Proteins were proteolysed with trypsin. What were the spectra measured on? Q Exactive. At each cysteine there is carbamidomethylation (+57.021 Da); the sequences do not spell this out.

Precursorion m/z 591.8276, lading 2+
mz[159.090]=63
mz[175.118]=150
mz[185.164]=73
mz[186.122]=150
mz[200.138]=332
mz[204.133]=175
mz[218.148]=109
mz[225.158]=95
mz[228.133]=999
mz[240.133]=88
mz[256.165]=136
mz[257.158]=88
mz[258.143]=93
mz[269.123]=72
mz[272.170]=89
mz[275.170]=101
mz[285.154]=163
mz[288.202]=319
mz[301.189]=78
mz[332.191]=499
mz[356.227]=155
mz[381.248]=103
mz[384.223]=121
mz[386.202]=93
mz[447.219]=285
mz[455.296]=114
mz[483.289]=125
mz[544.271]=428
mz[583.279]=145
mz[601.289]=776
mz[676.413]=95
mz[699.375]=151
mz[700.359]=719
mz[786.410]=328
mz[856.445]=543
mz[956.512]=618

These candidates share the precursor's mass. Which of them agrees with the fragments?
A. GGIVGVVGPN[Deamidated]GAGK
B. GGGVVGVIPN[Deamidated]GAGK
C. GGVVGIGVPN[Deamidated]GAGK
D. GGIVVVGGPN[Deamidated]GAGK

Answer: A
b and y ion matches: 11 for A, 5 for B, 7 for C and 8 for D.

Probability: 0.99
Interpreted peaks:
186.122,y2-H2O
200.138,a3
204.133,y2
228.133,b3
256.165,int. VGV
257.158,y3-H2O
258.143,y3-NH3
275.170,y3
332.191,y4
356.227,a5
384.223,b5
447.219,y5
455.296,a6
483.289,b6
544.271,y6
601.289,y7
700.359,y8
856.445,y10